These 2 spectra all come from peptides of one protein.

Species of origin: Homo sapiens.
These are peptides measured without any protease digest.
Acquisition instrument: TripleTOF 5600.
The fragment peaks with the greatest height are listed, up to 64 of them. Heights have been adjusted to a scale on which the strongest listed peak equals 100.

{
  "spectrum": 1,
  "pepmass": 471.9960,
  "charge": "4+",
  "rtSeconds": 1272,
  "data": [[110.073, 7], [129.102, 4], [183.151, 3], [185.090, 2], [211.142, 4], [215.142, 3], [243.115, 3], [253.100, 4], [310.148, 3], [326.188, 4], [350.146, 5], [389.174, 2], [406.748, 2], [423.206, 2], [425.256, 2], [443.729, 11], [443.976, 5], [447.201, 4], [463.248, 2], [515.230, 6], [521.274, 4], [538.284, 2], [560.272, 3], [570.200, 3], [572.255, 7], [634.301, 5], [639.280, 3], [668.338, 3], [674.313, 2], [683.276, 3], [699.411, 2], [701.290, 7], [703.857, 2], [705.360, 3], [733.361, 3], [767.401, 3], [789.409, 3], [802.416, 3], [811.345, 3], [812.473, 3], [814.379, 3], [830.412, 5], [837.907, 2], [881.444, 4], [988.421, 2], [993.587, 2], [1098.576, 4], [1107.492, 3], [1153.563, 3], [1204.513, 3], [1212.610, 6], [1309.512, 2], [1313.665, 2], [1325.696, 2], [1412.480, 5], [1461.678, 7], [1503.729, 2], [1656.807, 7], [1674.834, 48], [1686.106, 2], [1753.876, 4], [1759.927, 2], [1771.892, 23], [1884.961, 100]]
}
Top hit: LPPDHLNGVKLEMDGHL [near certain, 99%]
Ions assigned:
parent 1884.961
y15 1674.834
y16 1771.892
y16^4 443.729
Imm-H 110.073
y5 572.255
y15-H2O 1656.807
y6 701.290
y11 1212.610
y16^4 13C 443.976
int PDH 350.146
int PDHLNG 634.301
int PPDH 447.201
b16 1753.876
y3 326.188
b2 211.142
y10 1098.576
y9^2 521.274
y6-H2O 683.276
y7 814.379
a2 183.151
y14^2 789.409
b5 560.272
y15^2 837.907
y12 1325.696
b9-H2O^2 463.248
y4-H2O 423.206

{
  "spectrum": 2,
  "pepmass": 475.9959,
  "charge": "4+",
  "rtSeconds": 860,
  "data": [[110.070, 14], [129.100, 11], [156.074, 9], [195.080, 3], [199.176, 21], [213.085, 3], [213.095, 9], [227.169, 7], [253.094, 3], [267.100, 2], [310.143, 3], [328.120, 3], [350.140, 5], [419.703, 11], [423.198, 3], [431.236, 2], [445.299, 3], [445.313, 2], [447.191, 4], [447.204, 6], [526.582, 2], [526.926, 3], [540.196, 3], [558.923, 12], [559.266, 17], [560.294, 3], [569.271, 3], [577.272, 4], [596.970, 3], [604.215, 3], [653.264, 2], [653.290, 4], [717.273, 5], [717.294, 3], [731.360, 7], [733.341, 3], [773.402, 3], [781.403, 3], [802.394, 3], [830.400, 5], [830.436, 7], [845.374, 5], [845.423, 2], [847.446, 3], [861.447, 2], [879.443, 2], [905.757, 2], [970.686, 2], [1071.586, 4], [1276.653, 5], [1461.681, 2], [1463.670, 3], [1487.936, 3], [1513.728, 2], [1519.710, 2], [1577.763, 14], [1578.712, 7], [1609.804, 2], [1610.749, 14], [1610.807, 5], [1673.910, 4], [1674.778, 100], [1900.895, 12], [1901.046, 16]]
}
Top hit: ILPPDHLNGVKLEM(ox)DGH [near certain, 99%]
Ions assigned:
y15 1674.778
a2 199.176
y15^3 13C 559.266
y14 1577.763
Imm-H 110.070
y15^3 558.923
y1 156.074
y2 213.095
b2 227.169
y7 845.374
y6-H2O^2 350.140
y6-CH4SO 653.290
int PPDH 447.191
int PDHLN 577.272
int DH 253.094
int PD 213.085
y7^2 423.198
y3 328.120
y5-CH4SO 540.196
y13-NH3 1463.670
y5 604.215
y6 717.294
y14-CH4SO 1513.728
y14^3 526.582

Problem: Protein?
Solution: 45 kDa calcium-binding protein (SDF4, Q9BRK5).

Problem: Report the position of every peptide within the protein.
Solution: ILPPDHLNGVKLEMDGH (56-72), LPPDHLNGVKLEMDGHL (57-73).

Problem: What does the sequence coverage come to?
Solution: 5% (18 of 362 residues).